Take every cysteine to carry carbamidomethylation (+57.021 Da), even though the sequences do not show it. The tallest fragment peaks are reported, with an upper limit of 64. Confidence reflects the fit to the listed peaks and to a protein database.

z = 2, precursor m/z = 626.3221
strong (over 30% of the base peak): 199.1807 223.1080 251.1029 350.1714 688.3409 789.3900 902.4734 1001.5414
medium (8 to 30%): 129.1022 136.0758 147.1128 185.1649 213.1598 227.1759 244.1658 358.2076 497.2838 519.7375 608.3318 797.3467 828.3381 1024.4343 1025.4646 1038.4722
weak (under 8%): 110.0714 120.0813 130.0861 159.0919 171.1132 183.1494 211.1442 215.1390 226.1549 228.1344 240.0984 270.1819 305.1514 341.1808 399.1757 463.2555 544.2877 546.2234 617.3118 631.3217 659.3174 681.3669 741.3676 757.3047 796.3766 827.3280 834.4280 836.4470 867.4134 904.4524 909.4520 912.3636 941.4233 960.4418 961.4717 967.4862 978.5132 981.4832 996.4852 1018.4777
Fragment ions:
129.1022  y1-H2O
130.0861  y1-NH3
136.0758  Y immonium
147.1128  y1
159.0919  W immonium
185.1649  internal VI-CO
213.1598  internal VI
215.1390  internal IT
223.1080  a2
226.1549  y2-H2O
244.1658  y2
251.1029  b2
341.1808  y3-NH3
350.1714  b3
358.2076  y3
463.2555  b4
544.2877  y4
617.3118  precursor-H2O^2
631.3217  y5
688.3409  y6
789.3900  y7
902.4734  y8
1001.5414  y9
Peptide call: SYVITGSWNPK
Conf.: 99%
Close rivals: none close
Theoretical neutral mass: 1250.6295 Da | Intensity explained: 66% | Bond coverage: 9 of 10 | Organism: Mus musculus | Observed mass: 1250.630 Da | Residues the ladder does not order: S1-Y2

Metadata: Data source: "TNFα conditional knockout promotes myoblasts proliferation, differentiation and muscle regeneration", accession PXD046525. Sample from Mus musculus. Conditions of this sample: material: primary myoblasts; genotype: floxed control (Tnf flox); time: 2 days differentiation; extract: cytoplasmic protein fraction. The protease here was trypsin. Run on Orbitrap Exploris 480, fragmented with HCD.